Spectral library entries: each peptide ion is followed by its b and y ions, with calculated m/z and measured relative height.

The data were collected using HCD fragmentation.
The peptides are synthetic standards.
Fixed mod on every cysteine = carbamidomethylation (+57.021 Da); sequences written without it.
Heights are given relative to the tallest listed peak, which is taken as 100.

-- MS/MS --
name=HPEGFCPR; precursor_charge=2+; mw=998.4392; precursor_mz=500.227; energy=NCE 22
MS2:
(235.119 32) b2
(272.172 1) y2
(364.162 1) b3
(431.697 100) y7 2+
(432.202 37) y3
(568.251 1) b5
(579.271 1) y4
(636.292 12) y5
(728.282 1) b6
(765.335 31) y6
(862.388 34) y7

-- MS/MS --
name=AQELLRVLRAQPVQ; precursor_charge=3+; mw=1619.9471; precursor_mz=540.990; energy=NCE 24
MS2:
(147.076 33) y1
(200.103 8) b2
(246.145 1) y2
(329.146 1) b3
(343.198 4) y3
(356.211 1) b6 2+
(405.745 1) b7 2+
(442.230 1) b4
(462.287 1) b8 2+
(533.828 1) y9 2+
(540.338 2) b9 2+
(575.856 1) b10 2+
(590.370 2) y10 2+
(639.886 47) b11 2+
(646.912 6) y11 2+
(688.412 1) b12 2+
(698.394 1) y6
(711.433 29) y12 2+
(737.946 100) b13 2+
(775.462 1) y13 2+
(811.478 1) y7

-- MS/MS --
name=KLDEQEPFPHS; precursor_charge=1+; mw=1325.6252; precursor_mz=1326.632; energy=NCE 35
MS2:
(242.186 1) b2
(243.109 14) y2
(340.162 100) y3
(357.213 6) b3
(486.256 3) b4
(487.230 7) y4
(584.283 61) y5
(614.314 5) b5
(713.325 4) y6
(743.357 34) b6
(840.410 10) b7
(841.384 6) y7
(970.427 14) y8
(987.478 36) b8
(1084.531 3) b9
(1085.453 5) y9
(1198.537 2) y10
(1221.590 16) b10

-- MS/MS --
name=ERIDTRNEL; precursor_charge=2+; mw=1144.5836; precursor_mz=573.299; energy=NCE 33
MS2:
(132.102 6) y1
(286.151 10) b2
(386.209 14) b6 2+
(443.230 5) b7 2+
(507.752 36) b8 2+
(508.778 50) y8 2+
(514.262 82) b4
(531.289 4) y4
(615.310 6) b5
(632.336 100) y5
(747.363 18) y6
(860.447 21) y7

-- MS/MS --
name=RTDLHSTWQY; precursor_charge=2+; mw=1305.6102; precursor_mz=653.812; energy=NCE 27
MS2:
(182.081 6) y1
(310.140 23) y2
(312.167 5) b5 2+
(355.683 5) b6 2+
(373.183 14) b3
(406.206 20) b7 2+
(486.267 12) b4
(496.219 10) y3
(499.246 20) b8 2+
(563.275 100) b9 2+
(623.326 39) b5
(710.358 14) b6
(811.406 30) b7
(821.358 5) y6
(934.442 5) y7
(997.485 45) b8

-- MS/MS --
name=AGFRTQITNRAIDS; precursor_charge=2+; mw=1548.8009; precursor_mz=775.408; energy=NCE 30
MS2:
(221.077 2) y2
(276.134 1) b3
(432.235 4) b4
(533.283 1) b5
(561.299 1) y5
(573.312 7) b10 2+
(608.831 2) b11 2+
(661.342 1) b6
(665.373 4) b12 2+
(675.342 1) y6
(711.378 1) y12 2+
(722.886 100) b13 2+
(739.889 1) y13 2+
(774.426 3) b7
(875.473 1) b8
(889.474 2) y8
(989.516 1) b9
(1017.532 2) y9
(1118.580 4) y10

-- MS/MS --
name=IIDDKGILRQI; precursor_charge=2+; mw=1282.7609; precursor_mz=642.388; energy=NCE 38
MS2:
(132.102 9) y1
(227.175 14) b2
(416.262 12) y3
(529.346 28) y4
(585.846 22) y10 2+
(699.451 100) y6
(827.546 49) y7
(942.573 30) y8
(1057.600 73) y9
(1170.684 11) y10

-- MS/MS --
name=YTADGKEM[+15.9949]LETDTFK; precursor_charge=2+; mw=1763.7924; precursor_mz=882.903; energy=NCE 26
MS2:
(147.113 25) y1
(265.118 26) b2
(294.181 23) y2
(395.229 50) y3
(451.182 35) b4
(508.204 6) b5
(510.256 7) y4
(611.304 51) y5
(636.299 20) b6
(657.816 85) y11 2+
(715.329 41) y12 2+
(736.316 9) b13 2+
(740.346 22) y6
(750.848 100) y13 2+
(765.341 12) b7
(801.372 58) y14 2+
(853.430 21) y7
(912.377 8) b8
(1000.466 12) y8
(1025.461 19) b9
(1129.508 56) y9
(1154.503 21) b10
(1257.603 10) y10
(1314.625 32) y11
(1370.578 12) b12
(1429.651 11) y12

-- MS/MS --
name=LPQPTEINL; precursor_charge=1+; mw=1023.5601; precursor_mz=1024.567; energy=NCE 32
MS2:
(211.144 12) b2
(246.145 8) y2
(339.203 27) b3
(359.229 4) y3
(436.255 6) b4
(488.271 2) y4
(537.303 9) b5
(666.346 59) b6
(686.372 100) y6
(779.430 25) b7
(814.430 5) y7
(893.473 18) b8
(911.483 27) y8